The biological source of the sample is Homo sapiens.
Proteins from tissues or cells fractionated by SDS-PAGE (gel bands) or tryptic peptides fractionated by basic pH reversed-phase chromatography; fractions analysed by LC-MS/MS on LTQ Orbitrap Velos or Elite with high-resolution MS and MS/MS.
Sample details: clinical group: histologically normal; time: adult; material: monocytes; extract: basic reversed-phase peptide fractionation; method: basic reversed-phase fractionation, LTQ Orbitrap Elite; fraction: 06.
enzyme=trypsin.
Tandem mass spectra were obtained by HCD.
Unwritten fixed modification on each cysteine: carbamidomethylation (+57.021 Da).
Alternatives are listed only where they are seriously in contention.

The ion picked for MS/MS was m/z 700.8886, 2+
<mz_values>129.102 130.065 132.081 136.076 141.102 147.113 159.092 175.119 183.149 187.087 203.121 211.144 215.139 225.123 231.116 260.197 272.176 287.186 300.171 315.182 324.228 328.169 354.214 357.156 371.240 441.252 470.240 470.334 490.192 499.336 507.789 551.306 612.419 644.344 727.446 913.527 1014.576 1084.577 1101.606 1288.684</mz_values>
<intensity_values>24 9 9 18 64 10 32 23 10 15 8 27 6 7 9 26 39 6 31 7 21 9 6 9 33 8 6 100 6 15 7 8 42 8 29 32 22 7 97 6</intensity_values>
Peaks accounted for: 175.119 is y1 +R | 371.240 is y3 +PV | 499.336 is y4 +K | 612.419 is y5 +L | 727.446 is y6 +D | 913.527 is y7 +W | 1014.576 is y8 +T | 507.789 is y8 2+ | 1101.606 is y9 +S | 551.306 is y9 2+ | 644.344 is y10 2+ +W | 300.171 is b2 +LW | 354.214 is y3-NH3 | 1084.577 is y9-NH3 | 470.240 is b4-H2O | 272.176 is a2 | 490.192 is internal-STWD | 159.092 is immonium W
Shortlist:
1. LWSTWDLKPVR, probability 0.99
Modifications: none
Formula: C67H101N17O16
Calculated monoisotopic mass: 1399.7612 Da
Precursor error: +1.0 ppm
Backbone bonds with an ion: 9 of 10
Order not shown by the fragments: P9-V10